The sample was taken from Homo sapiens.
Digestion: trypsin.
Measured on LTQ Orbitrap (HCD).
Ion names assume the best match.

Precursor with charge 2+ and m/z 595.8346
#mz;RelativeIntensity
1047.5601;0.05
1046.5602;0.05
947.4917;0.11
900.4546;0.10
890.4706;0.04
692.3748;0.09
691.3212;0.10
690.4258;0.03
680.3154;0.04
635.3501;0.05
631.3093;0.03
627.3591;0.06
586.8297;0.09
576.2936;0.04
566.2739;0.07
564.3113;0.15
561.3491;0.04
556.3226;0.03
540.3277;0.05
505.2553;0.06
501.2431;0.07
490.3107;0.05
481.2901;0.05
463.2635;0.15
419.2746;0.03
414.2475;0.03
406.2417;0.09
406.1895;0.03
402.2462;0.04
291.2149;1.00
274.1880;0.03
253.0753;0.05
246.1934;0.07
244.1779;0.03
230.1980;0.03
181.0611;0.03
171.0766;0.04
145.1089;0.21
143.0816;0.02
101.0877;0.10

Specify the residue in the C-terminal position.
Lysine, symbol K.

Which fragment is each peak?
291.2149: y(1); 406.2417: y(2); 463.2635: y(3); 564.3113: y(4); 635.3501: y(5); 692.3748: y(6); 890.4706: y(8); 947.4917: y(9); 244.1779: b(1); 556.3226: b(5); 627.3591: b(6); 900.4546: b(9); 274.1880: y(1)-NH3; 481.2901: b(4)-H2O; 586.8297: parent-H2O²⁺; 145.1089: intact tag

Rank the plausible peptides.
[iTRAQ4plex]-VGPTGATGDK[iTRAQ4plex] (99%)

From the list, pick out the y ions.
y1, y2, y3, y4, y5, y6, y8 and y9.

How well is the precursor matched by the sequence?
Referenced to the computed m/z of 595.8346, the error is 0.0 ppm.